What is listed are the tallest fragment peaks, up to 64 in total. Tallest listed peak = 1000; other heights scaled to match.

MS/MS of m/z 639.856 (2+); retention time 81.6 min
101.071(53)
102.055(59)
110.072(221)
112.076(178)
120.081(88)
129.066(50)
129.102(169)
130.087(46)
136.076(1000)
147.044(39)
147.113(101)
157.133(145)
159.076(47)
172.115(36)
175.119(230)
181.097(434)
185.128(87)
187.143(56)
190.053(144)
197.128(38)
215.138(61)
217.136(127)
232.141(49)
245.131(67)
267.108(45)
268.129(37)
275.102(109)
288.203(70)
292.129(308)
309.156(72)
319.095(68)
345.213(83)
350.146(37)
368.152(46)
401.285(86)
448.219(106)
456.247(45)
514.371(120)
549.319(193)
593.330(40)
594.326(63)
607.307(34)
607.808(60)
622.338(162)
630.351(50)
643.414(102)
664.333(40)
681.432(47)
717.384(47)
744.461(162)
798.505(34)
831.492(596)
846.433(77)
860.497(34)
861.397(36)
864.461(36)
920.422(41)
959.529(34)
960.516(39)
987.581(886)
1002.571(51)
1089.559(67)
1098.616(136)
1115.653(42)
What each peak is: 101.071 immonium Q; 102.055 immonium E; 136.076 immonium Y; 175.119 y(1); 275.102 b(2)-NH3; 288.203 y(2); 292.129 b(2); 401.285 y(3); 448.219 b(3); 514.371 y(4); 549.319 y(9)-H2O++; 643.414 y(5); 744.461 y(6); 831.492 y(7); 861.397 b(7)-NH3; 987.581 y(8); 1098.616 y(9)-NH3
Leading candidate: YQK(+27.99)STELLIR
Probability correct: 90%
PTMs: formylation on K3
Chemical formula: C57H95N15O18
Intensity explained: 54%
Backbone bonds with an ion: 8 of 9
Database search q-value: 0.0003

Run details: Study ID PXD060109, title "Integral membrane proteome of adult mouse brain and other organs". Taxonomy: Mus musculus. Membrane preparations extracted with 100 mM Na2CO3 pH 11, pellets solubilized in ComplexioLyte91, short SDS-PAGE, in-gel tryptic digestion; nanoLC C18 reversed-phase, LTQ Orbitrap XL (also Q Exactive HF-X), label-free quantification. Recorded for this sample: genotype: wild type; material: spleen; extract: integral membrane fraction (carbonate-extracted); time: adult. Proteins were subjected to digestion with trypsin.